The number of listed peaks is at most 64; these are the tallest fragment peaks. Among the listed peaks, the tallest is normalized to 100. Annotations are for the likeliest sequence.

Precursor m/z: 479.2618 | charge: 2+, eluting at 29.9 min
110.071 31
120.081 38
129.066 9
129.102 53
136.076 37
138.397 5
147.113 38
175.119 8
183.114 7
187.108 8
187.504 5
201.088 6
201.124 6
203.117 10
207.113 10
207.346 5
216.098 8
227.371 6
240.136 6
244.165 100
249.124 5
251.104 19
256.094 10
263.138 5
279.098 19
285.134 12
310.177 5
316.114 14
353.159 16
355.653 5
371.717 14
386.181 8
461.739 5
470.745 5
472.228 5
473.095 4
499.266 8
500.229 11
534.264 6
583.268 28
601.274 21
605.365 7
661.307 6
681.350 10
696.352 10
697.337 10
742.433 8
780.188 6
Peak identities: 147.113 = y1 | 244.165 = y2 | 605.365 = y5 | 742.433 = y6 | 371.717 = y6²⁺ | 216.098 = b2 | 353.159 = b3 | 500.229 = b4 | 601.274 = b5 | 129.102 = y1-H2O | 583.268 = b5-H2O | 696.352 = b6-H2O | 697.337 = b6-NH3 | 472.228 = a4 | 470.745 = p-NH3²⁺ | 249.124 = internal-FT | 285.134 = internal-HF | 386.181 = internal-HFT | 499.266 = internal-HFTI | 110.071 = imm(H) | 120.081 = imm(F)
Candidate: TNHFTIPK (99%)
Modified residues: none
Monoisotopic mass: 956.5080 Da
Error: +1.1 ppm
Share of listed intensity explained: 64%
Bonds covered: 6 of 7
Observed mass: 956.509 Da
Order taken from the database: T1-N2

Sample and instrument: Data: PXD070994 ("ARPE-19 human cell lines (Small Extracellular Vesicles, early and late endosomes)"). Sample from Homo sapiens. Sample conditions: strain: ARPE-19; material: late endosomes; genotype: wild type. The enzyme used for digestion was trypsin. Measured on Q Exactive HF.